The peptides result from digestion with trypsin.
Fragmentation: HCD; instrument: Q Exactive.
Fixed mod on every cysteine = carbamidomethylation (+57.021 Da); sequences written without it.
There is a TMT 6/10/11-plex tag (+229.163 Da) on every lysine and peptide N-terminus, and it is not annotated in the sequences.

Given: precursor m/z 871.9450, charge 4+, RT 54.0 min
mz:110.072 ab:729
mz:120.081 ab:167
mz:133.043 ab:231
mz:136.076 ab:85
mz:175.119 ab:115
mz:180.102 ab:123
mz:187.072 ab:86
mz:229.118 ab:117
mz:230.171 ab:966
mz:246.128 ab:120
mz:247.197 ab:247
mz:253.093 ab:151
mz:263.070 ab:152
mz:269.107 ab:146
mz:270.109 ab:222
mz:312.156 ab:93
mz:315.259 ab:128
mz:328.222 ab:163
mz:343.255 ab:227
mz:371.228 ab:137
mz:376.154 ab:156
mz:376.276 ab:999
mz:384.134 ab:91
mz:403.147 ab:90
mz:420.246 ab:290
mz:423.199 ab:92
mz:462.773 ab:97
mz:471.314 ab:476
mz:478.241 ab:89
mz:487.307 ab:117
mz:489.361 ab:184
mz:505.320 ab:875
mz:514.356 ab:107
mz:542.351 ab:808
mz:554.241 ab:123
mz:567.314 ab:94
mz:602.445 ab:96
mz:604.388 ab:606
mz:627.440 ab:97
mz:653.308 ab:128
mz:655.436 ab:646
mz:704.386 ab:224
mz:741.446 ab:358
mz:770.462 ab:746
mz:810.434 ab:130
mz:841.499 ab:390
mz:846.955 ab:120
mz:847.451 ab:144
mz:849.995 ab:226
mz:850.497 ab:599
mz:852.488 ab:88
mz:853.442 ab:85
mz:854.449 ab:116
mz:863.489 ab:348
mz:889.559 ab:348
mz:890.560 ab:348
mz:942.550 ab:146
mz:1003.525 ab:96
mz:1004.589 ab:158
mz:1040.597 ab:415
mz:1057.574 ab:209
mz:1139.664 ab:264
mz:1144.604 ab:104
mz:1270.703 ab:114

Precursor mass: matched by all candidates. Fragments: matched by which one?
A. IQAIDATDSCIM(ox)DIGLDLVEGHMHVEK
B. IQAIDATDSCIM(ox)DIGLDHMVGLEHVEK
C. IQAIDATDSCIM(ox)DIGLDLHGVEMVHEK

The answer is B.

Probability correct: 99%
Explained peaks: 110.072 immonium H, 133.043 immonium C(cam), 187.072 internal DA, 229.118 internal ID, 230.171 intact tag, 253.093 internal DH, 263.070 internal M(ox)D, 269.107 internal HM, 315.259 a1, 343.255 b1, 371.228 y4^2, 376.154 internal IM(ox)D, 376.276 y1, 384.134 internal DHM, 403.147 internal DATD, 423.199 internal GLDH, 471.314 b2, 487.307 y2-H2O, 505.320 y2, 514.356 a3, 542.351 b3, 604.388 y3, 627.440 a4, 655.436 b4, 704.386 y10^2, 741.446 y4, 770.462 b5, 841.499 b6, 846.955 y13^2, 847.451 y13^2 isotope, 942.550 b7, 1040.597 y7, 1057.574 b8, 1139.664 y8, 1144.604 b9, 1270.703 y9